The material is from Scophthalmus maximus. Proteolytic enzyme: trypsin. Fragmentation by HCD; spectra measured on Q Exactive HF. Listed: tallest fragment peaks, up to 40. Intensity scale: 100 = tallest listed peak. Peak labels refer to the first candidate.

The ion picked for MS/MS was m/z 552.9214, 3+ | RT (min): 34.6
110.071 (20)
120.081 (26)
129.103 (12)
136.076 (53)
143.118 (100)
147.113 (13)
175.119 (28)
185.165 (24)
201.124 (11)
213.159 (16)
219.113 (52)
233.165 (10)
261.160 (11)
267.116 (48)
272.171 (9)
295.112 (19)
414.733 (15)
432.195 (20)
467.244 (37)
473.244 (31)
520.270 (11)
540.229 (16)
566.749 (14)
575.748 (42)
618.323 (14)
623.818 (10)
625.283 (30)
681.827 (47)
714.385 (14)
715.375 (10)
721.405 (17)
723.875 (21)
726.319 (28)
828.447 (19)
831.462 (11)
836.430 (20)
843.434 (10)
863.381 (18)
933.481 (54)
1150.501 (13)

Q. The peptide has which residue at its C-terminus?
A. R = arginine.

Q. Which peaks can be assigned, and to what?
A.
175.119  y1 +R
726.319  y6
863.381  y7 +H
432.195  y7 2+
540.229  y9 2+ +TD
1150.501  y10 +A
575.748  y10 2+
625.283  y11 2+ +V
681.827  y12 2+ +L
295.112  b2 +YM
566.749  y10-H2O 2+
267.116  a2
185.165  int. LV-CO
213.159  int. LV
110.071  imm(H)
120.081  imm(F)
136.076  imm(Y)

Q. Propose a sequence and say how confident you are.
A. YMLVATDHGSFMER
Confidence in the match: high

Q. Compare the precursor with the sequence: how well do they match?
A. The calculated value is m/z 552.9218, and the resulting error is -0.7 ppm.

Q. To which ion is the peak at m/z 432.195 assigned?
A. m/z 432.195 is assigned as y7 2+, that is, the last 7 residues (HGSFMER), charge 2+.